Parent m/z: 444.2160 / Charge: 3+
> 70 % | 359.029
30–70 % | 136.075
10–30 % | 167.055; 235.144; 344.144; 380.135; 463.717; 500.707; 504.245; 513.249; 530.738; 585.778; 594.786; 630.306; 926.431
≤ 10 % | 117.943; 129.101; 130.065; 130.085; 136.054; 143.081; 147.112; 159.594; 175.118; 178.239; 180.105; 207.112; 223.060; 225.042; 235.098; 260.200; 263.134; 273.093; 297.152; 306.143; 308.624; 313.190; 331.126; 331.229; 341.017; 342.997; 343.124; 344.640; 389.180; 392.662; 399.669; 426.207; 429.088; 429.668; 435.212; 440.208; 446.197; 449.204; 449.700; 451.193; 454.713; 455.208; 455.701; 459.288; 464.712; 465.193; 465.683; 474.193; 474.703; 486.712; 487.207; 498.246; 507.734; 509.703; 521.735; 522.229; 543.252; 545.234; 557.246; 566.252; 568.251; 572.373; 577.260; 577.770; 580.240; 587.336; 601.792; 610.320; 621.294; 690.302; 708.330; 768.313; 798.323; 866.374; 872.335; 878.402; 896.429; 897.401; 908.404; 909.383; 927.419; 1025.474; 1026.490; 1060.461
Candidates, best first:
  AAYVGGSDLQALK plus a calcium ion in place of two protons (+37.947 Da), site not determined: 0.90
Precursor neutral mass: 1329.626 Da
Annotated peaks: 147.112 y1, 260.200 y2, 331.229 y3, 459.288 y4, 572.373 y5, 435.212 y8++, 926.431 y9, 463.717 y9++, 1025.474 y10, 513.249 y10++, 594.786 y11++, 630.306 y12++, 143.081 b2, 306.143 b3, 872.335 b9, 129.101 y1-H2O, 130.085 y1-NH3, 708.330 y6-NH3, 426.207 y8-H2O++, 908.404 y9-H2O, 909.383 y9-NH3, 454.713 y9-H2O++, 455.208 y9-NH3++, 504.245 y10-H2O++, 585.778 y11-H2O++, 621.294 y12-H2O++, 136.075 imm Y

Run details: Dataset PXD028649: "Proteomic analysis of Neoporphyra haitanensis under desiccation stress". Sample organism: Pyropia haitanensis. Sample details: material: thalli; treatment: desiccation to 5% relative water content. Protein cleavage by trypsin. Run on Orbitrap Fusion Lumos, fragmented with HCD.